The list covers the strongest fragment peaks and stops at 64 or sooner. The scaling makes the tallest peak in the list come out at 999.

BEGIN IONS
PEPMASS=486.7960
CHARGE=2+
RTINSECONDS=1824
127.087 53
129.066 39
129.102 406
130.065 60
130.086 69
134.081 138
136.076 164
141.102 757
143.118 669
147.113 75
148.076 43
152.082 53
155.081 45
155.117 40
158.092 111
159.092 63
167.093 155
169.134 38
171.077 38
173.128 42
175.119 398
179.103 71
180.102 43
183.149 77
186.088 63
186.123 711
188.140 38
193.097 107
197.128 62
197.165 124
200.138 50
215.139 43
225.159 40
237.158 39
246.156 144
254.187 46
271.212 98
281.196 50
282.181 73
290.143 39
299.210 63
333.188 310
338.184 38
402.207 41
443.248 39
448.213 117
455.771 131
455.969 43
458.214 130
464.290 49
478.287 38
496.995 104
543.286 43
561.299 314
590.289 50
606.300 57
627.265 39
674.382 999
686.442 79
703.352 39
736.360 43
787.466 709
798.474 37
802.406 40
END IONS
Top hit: [+57.0215]-KLILDSAR 80% or K[+57.0215]LILDSAR 10%
Positional isomers that this scan does not fully resolve.
Protein: Transketolase (TKT, P29401); Species: Homo sapiens
Peak identities for the first candidate: 175.119 y1, 246.156 y2, 333.188 y3, 448.213 y4, 561.299 y5, 674.382 y6, 787.466 y7, 186.123 b1, 299.210 b2, 798.474 b7, 158.092 y1-17, 543.286 y5-18, 281.196 b2-18, 282.181 b2-17, 254.187 b4-18^2, 271.212 a2

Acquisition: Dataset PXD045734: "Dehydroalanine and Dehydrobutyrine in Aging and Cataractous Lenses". Sample species: Homo sapiens. Recorded for this sample: material: lens fiber cells; extract: urea-insoluble fraction; lens region: outer nucleus. Cleaved with trypsin. Instrument and fragmentation method: Q Exactive, HCD.